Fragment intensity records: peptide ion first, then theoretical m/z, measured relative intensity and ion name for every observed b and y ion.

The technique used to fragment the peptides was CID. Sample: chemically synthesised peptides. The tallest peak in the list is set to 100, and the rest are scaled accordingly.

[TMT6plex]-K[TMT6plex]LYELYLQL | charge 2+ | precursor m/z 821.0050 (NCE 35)
260.160 1 y2
373.245 1 y3
496.813 12 b4++
553.355 32 b5++
587.428 4 b1
634.886 92 b6++
691.428 100 b7++
700.512 30 b2
755.458 96 b8++
778.435 1 y6
863.576 3 b3
992.618 7 b4
1105.702 11 b5
1268.766 12 b6
1381.849 16 b7

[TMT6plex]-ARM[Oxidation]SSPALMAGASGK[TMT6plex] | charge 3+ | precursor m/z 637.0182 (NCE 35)
376.276 11 y1
433.297 39 y2
473.753 11 b7++
520.329 57 y3
530.295 36 b8++
591.366 25 y4
595.815 100 b9++
609.839 25 y11++
631.333 7 b10++
648.388 57 y5
659.844 46 b11++
695.363 39 b12++
719.425 32 y6
738.879 43 b13++
767.389 7 b14++
850.465 11 y7
1059.582 4 b8

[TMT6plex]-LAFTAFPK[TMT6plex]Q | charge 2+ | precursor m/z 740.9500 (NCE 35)
343.254 46 b1
410.250 2 y5++
414.291 37 b2
504.334 8 y2
534.308 10 y7++
561.360 39 b3
569.827 12 y8++
601.387 100 y3
662.407 49 b4
667.915 43 b8++
733.445 50 b5
748.456 21 y4
819.493 24 y5
880.513 59 b6
920.540 37 y6
1067.609 30 y7
1138.646 33 y8

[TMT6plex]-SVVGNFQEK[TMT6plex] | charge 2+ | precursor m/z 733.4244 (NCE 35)
317.202 34 b1
376.276 41 y1
416.271 56 b2
505.318 23 y2
515.339 52 b3
572.361 16 b4
633.377 25 y3
686.403 27 b5
780.445 27 y4
833.472 19 b6
894.488 22 y5
951.510 100 y6
961.530 22 b7
1050.578 64 y7
1090.573 38 b8
1149.646 24 y8

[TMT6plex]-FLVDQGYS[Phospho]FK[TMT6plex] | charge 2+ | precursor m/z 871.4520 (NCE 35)
376.276 27 y1
377.239 12 b1
455.717 1 y5++
490.323 14 b2
523.344 31 y2
589.391 17 b3
626.794 1 y8++
690.343 6 y3
704.418 100 b4
832.477 19 b5
853.406 30 y4
889.498 6 b6
910.427 5 y5
1038.486 2 y6
1052.561 10 b7
1153.513 9 y7
1252.581 4 y8
1365.665 3 y9
1366.628 4 b9

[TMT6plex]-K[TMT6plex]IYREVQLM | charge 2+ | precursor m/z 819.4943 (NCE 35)
490.269 1 y4
510.342 9 b4++
574.863 20 b5++
587.428 15 b1
619.312 1 y5
624.397 22 b6++
688.427 100 b7++
700.512 7 b2
744.969 54 b8++
775.413 7 y6
863.576 3 b3
938.476 7 y7
1019.677 3 b4
1051.560 14 y8
1148.719 3 b5
1247.788 6 b6
1375.846 4 b7

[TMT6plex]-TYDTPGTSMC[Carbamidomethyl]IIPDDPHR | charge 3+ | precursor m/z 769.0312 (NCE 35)
368.672 4 y6++
409.231 10 y3
425.214 3 y7++
494.281 1 b2
524.258 4 y4
561.772 4 y9++
609.308 6 b3
627.292 8 y10++
639.284 3 y5
670.808 2 y11++
710.356 20 b4
721.332 3 y12++
736.337 100 y6
749.842 6 y13++
798.369 2 y14++
849.421 22 y7
864.430 2 b6
962.505 8 y8
965.478 10 b7
1052.510 6 b8
1065.987 4 b17++
1122.536 6 y9
1183.550 6 b9
1253.577 6 y10
1343.581 4 b10
1456.665 3 b11
1569.749 2 b12

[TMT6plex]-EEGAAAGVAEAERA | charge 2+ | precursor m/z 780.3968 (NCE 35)
246.156 3 y2
359.213 13 b1
375.199 3 y3
401.706 1 y8++
446.236 16 y4
488.255 18 b2
545.277 8 b3
575.278 3 y5
616.314 15 b4
646.315 7 y6
687.351 20 b5
735.873 33 b13++
745.384 100 y7
758.388 19 b6
802.405 13 y8
815.410 18 b7
873.442 14 y9
914.478 20 b8
944.480 11 y10
985.515 11 b9
1015.517 5 y11
1072.538 25 y12
1114.558 19 b10
1185.595 5 b11
1201.581 13 y13
1314.637 8 b12